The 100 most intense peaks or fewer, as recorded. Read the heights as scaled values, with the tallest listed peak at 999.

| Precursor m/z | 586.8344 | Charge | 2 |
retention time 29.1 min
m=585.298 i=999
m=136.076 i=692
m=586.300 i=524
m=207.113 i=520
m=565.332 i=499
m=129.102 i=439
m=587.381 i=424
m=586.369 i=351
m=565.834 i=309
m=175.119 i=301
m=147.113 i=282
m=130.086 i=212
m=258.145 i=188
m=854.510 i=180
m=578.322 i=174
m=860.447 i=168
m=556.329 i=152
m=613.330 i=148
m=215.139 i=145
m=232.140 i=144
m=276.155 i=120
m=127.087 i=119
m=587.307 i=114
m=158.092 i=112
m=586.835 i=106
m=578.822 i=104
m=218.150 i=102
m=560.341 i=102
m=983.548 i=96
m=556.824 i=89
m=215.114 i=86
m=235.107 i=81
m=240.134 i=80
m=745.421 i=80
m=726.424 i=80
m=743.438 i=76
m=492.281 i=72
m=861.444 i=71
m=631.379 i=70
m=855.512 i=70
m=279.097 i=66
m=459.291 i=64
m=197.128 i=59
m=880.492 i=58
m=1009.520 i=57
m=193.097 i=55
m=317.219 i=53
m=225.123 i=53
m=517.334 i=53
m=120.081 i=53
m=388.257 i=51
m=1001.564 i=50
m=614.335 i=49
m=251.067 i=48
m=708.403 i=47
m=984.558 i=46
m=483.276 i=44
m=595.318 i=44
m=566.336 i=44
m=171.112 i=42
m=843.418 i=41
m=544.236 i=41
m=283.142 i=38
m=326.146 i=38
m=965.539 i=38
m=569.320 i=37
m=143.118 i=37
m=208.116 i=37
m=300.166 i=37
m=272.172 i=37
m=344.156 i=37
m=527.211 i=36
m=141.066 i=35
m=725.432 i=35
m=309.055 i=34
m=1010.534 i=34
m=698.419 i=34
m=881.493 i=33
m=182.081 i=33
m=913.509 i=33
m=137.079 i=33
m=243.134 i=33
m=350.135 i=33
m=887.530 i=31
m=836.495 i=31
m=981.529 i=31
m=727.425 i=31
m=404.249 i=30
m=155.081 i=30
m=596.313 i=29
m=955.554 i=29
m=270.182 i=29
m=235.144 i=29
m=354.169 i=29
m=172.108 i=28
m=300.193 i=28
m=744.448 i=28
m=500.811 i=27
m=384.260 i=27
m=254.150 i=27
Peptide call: EIVRDIK[Carbamyl]EK - fairly high, 90%
Mods: carbamylation on K7
Calculated mass: 1171.6561 Da
Share of listed intensity explained: 24%
Measured neutral mass: 1171.654 Da
Assignments: 147.113: y1, 276.155: y2, 560.341: y4, 243.134: b2, 613.330: b5, 726.424: b6, 129.102: y1-H2O, 130.086: y1-NH3, 258.145: y2-H2O, 913.509: y7-NH3, 225.123: b2-H2O, 595.318: b5-H2O, 596.313: b5-NH3, 708.403: b6-H2O, 880.492: b7-NH3, 1009.520: b8-NH3, 215.139: a2, 698.419: a6, 578.322: precursor-NH3²⁺, 586.835: precursor²⁺, 578.822: precursor-NH3²⁺ M+1, 614.335: b5 M+1, 727.425: b6 M+1, 881.493: b7-NH3 M+1

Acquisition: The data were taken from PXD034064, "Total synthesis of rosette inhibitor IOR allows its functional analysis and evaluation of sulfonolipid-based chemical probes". The protease here was trypsin.